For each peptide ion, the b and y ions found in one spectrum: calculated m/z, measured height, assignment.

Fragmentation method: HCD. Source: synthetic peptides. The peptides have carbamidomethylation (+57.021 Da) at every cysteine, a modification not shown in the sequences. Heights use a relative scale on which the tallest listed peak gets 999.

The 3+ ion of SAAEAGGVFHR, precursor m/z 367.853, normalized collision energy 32
156.593 25 y2(2+)
159.076 740 b2
175.119 649 y1
230.114 37 b3
230.127 75 y3(2+)
279.661 78 y4(2+)
308.172 127 y5(2+)
312.178 409 y2
336.682 298 y6(2+)
359.156 18 b4
372.201 190 y7(2+)
436.722 24 y8(2+)
459.246 999 y3
558.315 170 y4
615.336 267 y5
672.358 928 y6
743.395 882 y7
872.437 78 y8

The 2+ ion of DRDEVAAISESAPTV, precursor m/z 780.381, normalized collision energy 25
219.134 42 y2
272.135 3 b2
316.187 999 y3
379.177 6 b7(2+)
387.162 5 b3
387.224 60 y4
435.719 35 b8(2+)
474.256 25 y5
479.235 20 b9(2+)
516.205 12 b4
543.757 11 b10(2+)
587.273 21 b11(2+)
603.298 13 y6
615.273 43 b5
622.791 10 b12(2+)
671.318 12 b13(2+)
686.310 47 b6
690.330 81 y7
721.842 6 b14(2+)
757.348 96 b7
803.415 24 y8
870.432 282 b8
874.452 8 y9
945.489 7 y10
957.464 35 b9
1086.506 54 b10
1173.538 57 b11
1244.575 639 b12

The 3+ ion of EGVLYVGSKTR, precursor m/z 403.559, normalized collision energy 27
175.119 24 y1
187.071 42 b2
202.634 5 y3(2+)
246.150 24 y4(2+)
274.661 199 y5(2+)
276.167 36 y2
286.140 13 b3
324.195 543 y6(2+)
399.224 3 b4
404.262 54 y3
405.727 999 y7(2+)
462.269 559 y8(2+)
467.256 4 b9(2+)
491.294 68 y4
511.803 34 y9(2+)
540.314 33 y10(2+)
548.315 852 y5
562.287 1 b5
647.383 347 y6
810.447 83 y7
923.531 8 y8

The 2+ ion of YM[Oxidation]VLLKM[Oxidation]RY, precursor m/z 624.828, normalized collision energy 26
182.081 178 y1
311.106 770 b2
338.182 75 y2
410.174 639 b3
469.778 361 y7(2+)
485.218 258 y3
523.258 208 b4
534.291 326 b8(2+)
543.296 735 y8(2+)
613.313 525 y4
636.343 86 b5
726.397 636 y5
839.481 725 y6
938.549 999 y7

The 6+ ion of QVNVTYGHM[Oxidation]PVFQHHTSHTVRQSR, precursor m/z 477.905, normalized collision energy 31
175.119 148 y1
228.134 172 b2
342.177 337 b3
403.546 216 y10(3+)
442.246 103 y7(2+)
449.233 425 y11(3+)
485.762 154 y8(2+)
536.286 730 y9(2+)
540.942 447 y13(3+)
572.266 156 b10(2+)
573.964 103 y14(3+)
604.816 959 y10(2+)
606.315 999 y15(3+)
655.327 232 y16(3+)
673.345 417 y11(2+)
706.331 84 b18(3+)
737.375 286 y12(2+)
762.378 102 b7
810.909 276 y13(2+)
908.969 251 y15(2+)

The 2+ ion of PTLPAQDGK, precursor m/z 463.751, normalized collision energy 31
147.113 74 y1
199.108 359 b2
204.134 151 y2
308.158 79 y6(2+)
312.192 52 b3
319.161 72 y3
364.701 22 y7(2+)
447.220 51 y4
518.257 76 y5
615.310 999 y6
728.394 298 y7
829.441 220 y8

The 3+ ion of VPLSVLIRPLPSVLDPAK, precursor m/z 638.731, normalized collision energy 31
147.113 133 y1
197.128 292 b2
310.213 66 b3
315.203 618 y3
397.245 70 b4
430.230 31 y4
439.795 35 b8(2+)
596.856 53 y11(2+)
609.397 32 b6
653.398 105 y12(2+)
709.940 296 y13(2+)
759.474 187 y14(2+)
800.495 139 b15(2+)
802.990 999 y15(2+)
826.467 77 y8
859.532 662 y16(2+)
908.059 308 y17(2+)
1036.604 48 y10

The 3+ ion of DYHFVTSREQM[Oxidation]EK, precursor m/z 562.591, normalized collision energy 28
147.113 114 y1
279.098 80 b2
416.156 367 b3
512.740 95 y8(2+)
551.249 110 y4
562.274 999 y9(2+)
632.291 39 b10(2+)
635.808 959 y10(2+)
662.293 26 b5
704.338 534 y11(2+)
705.809 33 b11(2+)
770.330 52 b12(2+)